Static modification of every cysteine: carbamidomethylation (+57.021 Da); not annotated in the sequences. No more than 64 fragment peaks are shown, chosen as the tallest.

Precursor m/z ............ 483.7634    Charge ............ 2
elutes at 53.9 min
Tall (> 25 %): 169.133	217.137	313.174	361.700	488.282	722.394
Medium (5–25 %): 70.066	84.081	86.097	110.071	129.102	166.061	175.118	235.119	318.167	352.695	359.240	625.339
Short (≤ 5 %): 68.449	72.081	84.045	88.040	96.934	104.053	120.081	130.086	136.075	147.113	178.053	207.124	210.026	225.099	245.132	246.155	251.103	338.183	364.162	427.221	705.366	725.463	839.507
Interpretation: LMPHELAR
Probability correct: 0.99
Calculated monoisotopic mass: 965.5117 Da; Precursor error: +0.6 ppm; Backbone bonds with an ion: 7 of 7; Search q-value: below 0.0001; From protein: acetyl-CoA C-acyltransferase (Mtpbeta, O77466); Location: 64-71; Taxon: Drosophila melanogaster; Neutral mass: 965.512 Da
Explained peaks:
m/z 70.066: imm(P)
m/z 84.045: imm(E-H2O)
m/z 86.097: imm(L/I)
m/z 104.053: imm(M)
m/z 110.071: imm(H)
m/z 175.118: y1
m/z 207.124: internal PH-CO
m/z 217.137: a2
m/z 235.119: internal PH
m/z 245.132: b2
m/z 246.155: y2
m/z 313.174: y5++
m/z 352.695: y6-H2O++
m/z 359.240: y3
m/z 361.700: y6++
m/z 364.162: internal PHE
m/z 427.221: y7++
m/z 488.282: y4
m/z 625.339: y5
m/z 705.366: y6-NH3
m/z 722.394: y6

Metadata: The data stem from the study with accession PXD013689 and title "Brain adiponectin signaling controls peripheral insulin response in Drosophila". This one is from Drosophila melanogaster. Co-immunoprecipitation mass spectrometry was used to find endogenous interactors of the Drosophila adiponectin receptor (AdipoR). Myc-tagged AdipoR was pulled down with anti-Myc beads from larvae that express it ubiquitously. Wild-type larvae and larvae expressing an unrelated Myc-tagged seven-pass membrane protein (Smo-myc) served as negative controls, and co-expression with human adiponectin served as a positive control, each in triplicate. Sample details: material: whole larvae lysate; extract: anti-Myc immunoprecipitation. Proteins were digested with trypsin. The instrument was Q Exactive.